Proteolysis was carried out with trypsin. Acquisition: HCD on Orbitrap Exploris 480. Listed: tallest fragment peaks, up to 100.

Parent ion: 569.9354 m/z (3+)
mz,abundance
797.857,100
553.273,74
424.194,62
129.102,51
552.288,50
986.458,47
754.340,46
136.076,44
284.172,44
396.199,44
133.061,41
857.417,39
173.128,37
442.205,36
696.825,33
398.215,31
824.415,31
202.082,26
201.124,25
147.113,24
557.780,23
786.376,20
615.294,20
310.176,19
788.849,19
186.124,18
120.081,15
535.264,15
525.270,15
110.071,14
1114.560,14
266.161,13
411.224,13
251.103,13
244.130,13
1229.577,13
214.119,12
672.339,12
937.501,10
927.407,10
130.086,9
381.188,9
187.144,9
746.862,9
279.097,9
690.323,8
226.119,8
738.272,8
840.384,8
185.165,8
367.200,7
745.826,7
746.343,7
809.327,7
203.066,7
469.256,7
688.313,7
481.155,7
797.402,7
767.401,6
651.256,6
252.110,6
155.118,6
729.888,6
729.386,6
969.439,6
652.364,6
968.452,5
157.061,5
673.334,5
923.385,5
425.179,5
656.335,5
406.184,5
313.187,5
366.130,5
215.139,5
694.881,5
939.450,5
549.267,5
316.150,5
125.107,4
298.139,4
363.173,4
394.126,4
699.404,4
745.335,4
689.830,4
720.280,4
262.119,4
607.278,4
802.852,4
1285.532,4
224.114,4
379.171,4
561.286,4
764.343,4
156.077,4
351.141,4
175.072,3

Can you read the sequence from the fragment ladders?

For the precursor at m/z 569.9354 in charge state 3+, the neutral mass is 1706.784 Da.

y series, C-terminal end first, starting from the mass of water plus a proton (19.018):
y1 147.113: +128.095 = K
y2 310.176: +163.063 = Y
y3 411.224: +101.048 = T
y4 525.270: +114.046 = N
y5 672.339: +147.069 = F
y6 786.376: +114.037 = N
y7 857.417: +71.041 = A
y8 986.458: +129.041 = E
y9 1114.560: +128.102 = K
y10 1229.577: +115.017 = D
Last y -> MH+ (whole peptide): 478.21 = a gap of unknown composition

Here is the b series, read from the N-terminus and starting from a proton (1.007):
b2 201.124: +200.117 = a gap (could be L/I + S, or T + V, in either order)
b3 316.150: +115.026 = D

Given the precursor mass, the b ion at 316.150 and the y ion at 1229.577 break bonds that are 163.07 apart: Y

Partial sequence: <gap 200.117>DYDKEANFNTYK.

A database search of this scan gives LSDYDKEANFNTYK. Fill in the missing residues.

Gap 200.117 -> LS (200.116)
Its calculated mass is 1706.779 Da, and the precursor gives 1706.784.

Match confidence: 0.99
Annotated peaks:
imm(F)	120.081
y1-H2O	129.102
y1-NH3	130.086
imm(Y)	136.076
y1	147.113
a2	173.128
internal-SD-CO	175.072
b2	201.124
internal-SD	203.066
internal-DK	244.130
internal-DY-CO	251.103
internal-NF	262.119
internal-DY	279.097
b3-H2O	298.139
y2	310.176
b3	316.150
internal-SDY	366.130
internal-DYD	394.126
y3	411.224
internal-SDYD	481.155
y4	525.270
y9-NH3++	549.267
y9++	557.780
y10++	615.294
y5	672.339
y11-NH3++	688.313
y11++	696.825
y12-H2O++	745.335
y12-NH3++	745.826
y12++	754.340
y6	786.376
y13-H2O++	788.849
y13++	797.857
y7-NH3	840.384
y7	857.417
y8-H2O	968.452
y8-NH3	969.439
y8	986.458
y9	1114.560
y10	1229.577